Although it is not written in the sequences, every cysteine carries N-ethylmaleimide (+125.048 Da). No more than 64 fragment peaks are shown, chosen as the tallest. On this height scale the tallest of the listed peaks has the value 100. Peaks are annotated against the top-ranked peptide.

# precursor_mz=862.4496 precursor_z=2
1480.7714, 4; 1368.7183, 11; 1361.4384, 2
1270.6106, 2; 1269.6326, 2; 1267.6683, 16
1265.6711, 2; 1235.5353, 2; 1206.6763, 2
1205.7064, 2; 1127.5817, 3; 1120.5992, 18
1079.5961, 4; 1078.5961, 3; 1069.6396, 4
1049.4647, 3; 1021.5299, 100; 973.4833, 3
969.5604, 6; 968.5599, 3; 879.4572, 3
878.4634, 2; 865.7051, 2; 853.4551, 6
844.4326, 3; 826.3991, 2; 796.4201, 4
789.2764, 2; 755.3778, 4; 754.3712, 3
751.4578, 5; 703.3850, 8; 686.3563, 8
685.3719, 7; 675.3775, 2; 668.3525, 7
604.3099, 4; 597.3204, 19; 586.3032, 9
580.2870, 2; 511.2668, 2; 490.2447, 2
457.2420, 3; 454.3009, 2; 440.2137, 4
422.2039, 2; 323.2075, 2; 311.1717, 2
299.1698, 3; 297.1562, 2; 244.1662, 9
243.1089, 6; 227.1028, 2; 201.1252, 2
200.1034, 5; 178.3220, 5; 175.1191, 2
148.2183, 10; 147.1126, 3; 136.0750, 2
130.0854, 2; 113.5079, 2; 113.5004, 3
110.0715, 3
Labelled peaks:
175.1191 → y1 +R
597.3204 → y5
668.3525 → y6 +A
796.4201 → y8 +GA
1021.5299 → y10 +PQ
511.2668 → y10++
1120.5992 → y11 +V
1267.6683 → y12 +F
1368.7183 → y13 +T
243.1089 → b3 +GAN
457.2420 → b5 +LT
604.3099 → b6 +F
703.3850 → b7 +V
1127.5817 → b12
580.2870 → y5-NH3
440.2137 → b5-NH3
586.3032 → b6-H2O
685.3719 → b7-H2O
686.3563 → b7-NH3
853.4551 → precursor-H2O++
200.1034 → GAA internal
297.1562 → GAAP internal
299.1698 → ANL internal
Candidates, best first: {"GANLTFVPQGAAPPPMR": "secure"}
Calculated mass: 1722.8876 Da | Precursor mass error: -1.7 ppm | Explained intensity: 66% | Precursor neutral mass: 1722.885 Da | Peptide ends: one end was not made by the enzyme

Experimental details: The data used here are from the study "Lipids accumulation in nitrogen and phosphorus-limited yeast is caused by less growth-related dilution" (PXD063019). Species listed for the study: Yarrowia lipolytica and Rhodotorula toruloides. Sample conditions: strain: IFO0880; material: cells; method: label-free data-dependent acquisition, Orbitrap Fusion Lumos. Proteolysis: trypsin. The peptide ions were fragmented by HCD.